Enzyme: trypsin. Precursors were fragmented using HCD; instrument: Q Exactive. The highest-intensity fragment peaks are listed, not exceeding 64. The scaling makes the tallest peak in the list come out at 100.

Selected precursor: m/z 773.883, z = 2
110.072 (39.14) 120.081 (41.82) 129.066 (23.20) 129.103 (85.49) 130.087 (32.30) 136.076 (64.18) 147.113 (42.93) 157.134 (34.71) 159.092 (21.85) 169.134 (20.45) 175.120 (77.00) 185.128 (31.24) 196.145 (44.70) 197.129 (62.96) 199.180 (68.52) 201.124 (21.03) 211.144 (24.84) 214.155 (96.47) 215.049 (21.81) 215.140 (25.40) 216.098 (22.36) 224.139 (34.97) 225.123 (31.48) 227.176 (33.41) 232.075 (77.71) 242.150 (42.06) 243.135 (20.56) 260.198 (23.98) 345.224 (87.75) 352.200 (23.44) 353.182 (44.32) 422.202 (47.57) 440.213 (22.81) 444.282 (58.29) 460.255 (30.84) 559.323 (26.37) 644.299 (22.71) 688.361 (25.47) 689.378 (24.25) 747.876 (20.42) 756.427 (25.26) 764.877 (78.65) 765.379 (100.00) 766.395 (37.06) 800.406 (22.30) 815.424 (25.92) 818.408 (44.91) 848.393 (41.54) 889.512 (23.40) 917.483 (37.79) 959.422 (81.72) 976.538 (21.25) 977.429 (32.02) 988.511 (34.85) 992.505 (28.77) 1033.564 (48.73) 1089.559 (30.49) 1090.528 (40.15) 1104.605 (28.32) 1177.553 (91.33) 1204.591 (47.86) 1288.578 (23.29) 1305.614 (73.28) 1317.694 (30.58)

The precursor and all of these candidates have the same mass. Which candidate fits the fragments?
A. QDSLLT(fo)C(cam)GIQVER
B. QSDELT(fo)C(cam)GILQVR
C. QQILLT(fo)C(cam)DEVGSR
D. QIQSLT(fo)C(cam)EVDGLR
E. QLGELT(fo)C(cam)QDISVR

D fits best. Matched b and y fragment ions: 1 for A, 2 for B, 2 for C, 11 for D and 3 for E.

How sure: 90%
Matched peaks: y(1) = 175.12, y(3) = 345.22, y(4) = 460.26, y(5) = 559.32, y(6) = 688.36, y(7) = 848.39, y(8) = 977.43, y(9) = 1090.53, y(10) = 1177.55, y(11) = 1305.61, b(2) = 242.15, y(8)-H2O = 959.42, y(11)-NH3 = 1288.58, y(11)-H2O²⁺ = 644.30, b(2)-H2O = 224.14, b(2)-NH3 = 225.12, b(3)-H2O = 352.20, b(3)-NH3 = 353.18, b(4)-NH3 = 440.21, a(2) = 214.16, precursor-H2O²⁺ = 764.88, precursor-NH3²⁺ = 765.38, internal-SL = 201.12, internal-LT(fo)-CO = 215.14, internal-QS = 216.10, internal-LT(fo) = 243.14